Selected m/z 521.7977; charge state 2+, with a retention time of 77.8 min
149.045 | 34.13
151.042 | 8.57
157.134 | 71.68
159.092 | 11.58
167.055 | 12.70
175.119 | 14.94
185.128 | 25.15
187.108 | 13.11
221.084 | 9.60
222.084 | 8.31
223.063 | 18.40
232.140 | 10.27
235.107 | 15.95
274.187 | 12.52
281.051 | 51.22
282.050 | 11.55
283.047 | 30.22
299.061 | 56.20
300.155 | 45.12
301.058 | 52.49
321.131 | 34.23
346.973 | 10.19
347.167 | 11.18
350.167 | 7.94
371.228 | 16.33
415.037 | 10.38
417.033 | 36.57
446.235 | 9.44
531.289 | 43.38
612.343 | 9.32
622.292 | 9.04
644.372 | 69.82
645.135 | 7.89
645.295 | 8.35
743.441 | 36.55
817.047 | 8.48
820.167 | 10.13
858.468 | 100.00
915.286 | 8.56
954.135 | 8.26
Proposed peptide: ALDVLQEVR, probability 0.99
Mods: none; Theoretical neutral mass: 1041.5819 Da; Error: -1.0 ppm; Share of listed intensity explained: 43%; Bonds covered: 6 of 8; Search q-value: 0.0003; Order taken from the database: A1-L2, Q6-E7
Labelled peaks:
149.045 | 34.13 [?]
151.042 | 8.57 [?]
157.134 | 71.68 [a2]
159.092 | 11.58 [?]
167.055 | 12.70 [?]
175.119 | 14.94 [y1]
185.128 | 25.15 [b2]
187.108 | 13.11 [?]
221.084 | 9.60 [?]
222.084 | 8.31 [?]
223.063 | 18.40 [?]
232.140 | 10.27 [?]
235.107 | 15.95 [?]
274.187 | 12.52 [y2]
281.051 | 51.22 [?]
282.050 | 11.55 [?]
283.047 | 30.22 [?]
299.061 | 56.20 [?]
300.155 | 45.12 [b3]
301.058 | 52.49 [?]
321.131 | 34.23 [?]
346.973 | 10.19 [?]
347.167 | 11.18 [?]
350.167 | 7.94 [?]
371.228 | 16.33 [?]
415.037 | 10.38 [?]
417.033 | 36.57 [?]
446.235 | 9.44 [?]
531.289 | 43.38 [y4]
612.343 | 9.32 [?]
622.292 | 9.04 [?]
644.372 | 69.82 [y5]
645.135 | 7.89 [?]
645.295 | 8.35 [?]
743.441 | 36.55 [y6]
817.047 | 8.48 [?]
820.167 | 10.13 [?]
858.468 | 100.00 [y7]
915.286 | 8.56 [?]
954.135 | 8.26 [?]

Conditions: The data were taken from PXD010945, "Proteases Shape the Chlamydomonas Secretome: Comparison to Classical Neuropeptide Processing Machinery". Taxon: Chlamydomonas reinhardtii. The digest was prepared with trypsin. Acquisition was done on Orbitrap Fusion.